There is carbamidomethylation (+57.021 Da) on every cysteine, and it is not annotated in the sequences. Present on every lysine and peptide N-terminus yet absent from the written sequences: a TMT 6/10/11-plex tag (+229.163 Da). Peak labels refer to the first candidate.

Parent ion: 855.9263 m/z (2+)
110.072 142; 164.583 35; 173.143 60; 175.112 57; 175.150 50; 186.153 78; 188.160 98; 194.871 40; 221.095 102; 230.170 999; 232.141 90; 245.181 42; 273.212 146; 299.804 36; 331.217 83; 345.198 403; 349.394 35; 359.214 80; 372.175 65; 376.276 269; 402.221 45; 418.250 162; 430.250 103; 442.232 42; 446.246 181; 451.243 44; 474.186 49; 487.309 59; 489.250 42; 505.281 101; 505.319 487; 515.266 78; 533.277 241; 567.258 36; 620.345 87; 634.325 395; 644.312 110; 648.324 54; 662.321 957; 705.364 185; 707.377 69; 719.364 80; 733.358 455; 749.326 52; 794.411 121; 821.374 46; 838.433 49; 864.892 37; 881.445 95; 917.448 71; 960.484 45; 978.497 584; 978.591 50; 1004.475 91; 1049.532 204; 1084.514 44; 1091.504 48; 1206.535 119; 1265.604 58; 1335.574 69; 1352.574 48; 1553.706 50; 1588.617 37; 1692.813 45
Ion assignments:
m/z 376.276: y1 +K
m/z 505.319: y2 +E
m/z 620.345: y3 +D
m/z 707.377: y4 +S
m/z 794.411: y5 +S
m/z 881.445: y6 +S
m/z 978.497: y7 +P
m/z 1049.532: y8 +A
m/z 1265.604: y10 +SE
m/z 345.198: b1 +D
m/z 446.246: b2 +T
m/z 533.277: b3 +S
m/z 662.321: b4 +E
m/z 733.358: b5 +A
m/z 917.448: b7 +PS
m/z 1004.475: b8 +S
m/z 1091.504: b9 +S
m/z 1206.535: b10 +D
m/z 1335.574: b11 +E
m/z 487.309: y2-H2O
m/z 960.484: y7-H2O
m/z 515.266: b3-H2O
m/z 644.312: b4-H2O
m/z 418.250: a2
m/z 505.281: a3
m/z 634.325: a4
m/z 705.364: a5
m/z 474.186: int PSSSD
m/z 230.170: whole tag
Suggested sequence: DTSEAPSSSDEK
Conf.: 99%
Modifications: only the fixed ones
Molecular formula: C64[13C]8H117N15[15N]2O30
Calculated mass: 1709.8361 Da
Precursor error: +1.1 ppm
Backbone bonds with an ion: 11 of 11
Protein: E3 ubiquitin-protein ligase TRIM33 (TRIM33, Q9UPN9)
Position in protein: 201-212
Neutral mass: 1709.838 Da

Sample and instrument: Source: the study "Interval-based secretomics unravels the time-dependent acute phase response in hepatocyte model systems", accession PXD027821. The material is from Homo sapiens. Recorded for this sample: material: secretome (cell culture supernatant). enzyme=trypsin. Instrument: Q Exactive.